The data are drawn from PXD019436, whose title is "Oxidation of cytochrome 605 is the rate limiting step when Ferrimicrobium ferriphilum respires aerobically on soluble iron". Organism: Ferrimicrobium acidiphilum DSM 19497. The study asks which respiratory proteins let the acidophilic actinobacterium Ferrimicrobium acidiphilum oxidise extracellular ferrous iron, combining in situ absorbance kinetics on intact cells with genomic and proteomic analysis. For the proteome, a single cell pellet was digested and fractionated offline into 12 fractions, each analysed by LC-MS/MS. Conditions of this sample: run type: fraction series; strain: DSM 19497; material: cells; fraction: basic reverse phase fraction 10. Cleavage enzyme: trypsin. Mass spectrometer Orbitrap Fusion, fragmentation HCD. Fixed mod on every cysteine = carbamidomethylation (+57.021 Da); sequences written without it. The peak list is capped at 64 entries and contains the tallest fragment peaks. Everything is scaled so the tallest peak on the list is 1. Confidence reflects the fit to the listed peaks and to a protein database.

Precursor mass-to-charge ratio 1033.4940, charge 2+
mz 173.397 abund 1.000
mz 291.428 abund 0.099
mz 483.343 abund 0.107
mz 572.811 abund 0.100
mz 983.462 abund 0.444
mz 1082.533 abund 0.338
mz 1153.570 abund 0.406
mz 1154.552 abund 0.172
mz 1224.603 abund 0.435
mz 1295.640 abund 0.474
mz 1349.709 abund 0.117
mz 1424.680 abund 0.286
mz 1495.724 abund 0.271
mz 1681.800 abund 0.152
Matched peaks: 983.462 -> y8; 1082.533 -> y9 +V; 1153.570 -> y10 +A; 1224.603 -> y11 +A; 1295.640 -> y12 +A; 1424.680 -> y13 +E; 1495.724 -> y14 +A; 1681.800 -> y16 +GE
Peptide call: VVADGEAEAAAVAW(diox)ATEFAR
Estimated probability: 35%
Measured neutral mass: 2064.973 Da